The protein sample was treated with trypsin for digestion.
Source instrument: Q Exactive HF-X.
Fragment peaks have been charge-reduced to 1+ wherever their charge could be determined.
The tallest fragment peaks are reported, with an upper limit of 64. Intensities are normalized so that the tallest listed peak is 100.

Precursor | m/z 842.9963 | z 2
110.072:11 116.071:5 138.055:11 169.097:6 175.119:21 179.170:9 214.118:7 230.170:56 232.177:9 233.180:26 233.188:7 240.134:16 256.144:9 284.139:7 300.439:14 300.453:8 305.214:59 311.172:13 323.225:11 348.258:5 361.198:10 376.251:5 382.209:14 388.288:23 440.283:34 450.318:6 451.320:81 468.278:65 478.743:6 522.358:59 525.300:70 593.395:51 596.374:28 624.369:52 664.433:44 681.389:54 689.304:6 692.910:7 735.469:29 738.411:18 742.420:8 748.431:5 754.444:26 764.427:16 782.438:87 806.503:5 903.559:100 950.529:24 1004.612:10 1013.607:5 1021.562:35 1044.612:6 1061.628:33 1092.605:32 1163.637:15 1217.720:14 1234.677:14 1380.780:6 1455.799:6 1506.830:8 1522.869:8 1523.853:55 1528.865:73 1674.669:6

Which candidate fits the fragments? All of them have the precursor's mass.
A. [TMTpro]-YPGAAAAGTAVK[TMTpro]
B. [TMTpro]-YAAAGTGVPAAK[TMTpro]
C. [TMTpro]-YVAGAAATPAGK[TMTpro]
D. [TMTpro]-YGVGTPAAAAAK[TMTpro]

Answer: D

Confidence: almost certain, 99%
Peak identities: internal PA at 169.097; internal GVG at 214.118; internal PAA at 240.134; cleaved tag at 305.214; internal PAAA at 311.172; internal PAAAA at 382.209; a1 at 440.283; y1 at 451.320; b1 at 468.278; y2 at 522.358; b2 at 525.300; y3 at 593.395; a3 at 596.374; b3 at 624.369; y4 at 664.433; b4 at 681.389; y5 at 735.469; a5 at 754.444; b5-H2O at 764.427; b5 at 782.438; y6 at 806.503; y7 at 903.559; b7 at 950.529; y8 at 1004.612; b8 at 1021.562; y9-NH3 at 1044.612; y9 at 1061.628; b9 at 1092.605; b10 at 1163.637; y11 at 1217.720; b11 at 1234.677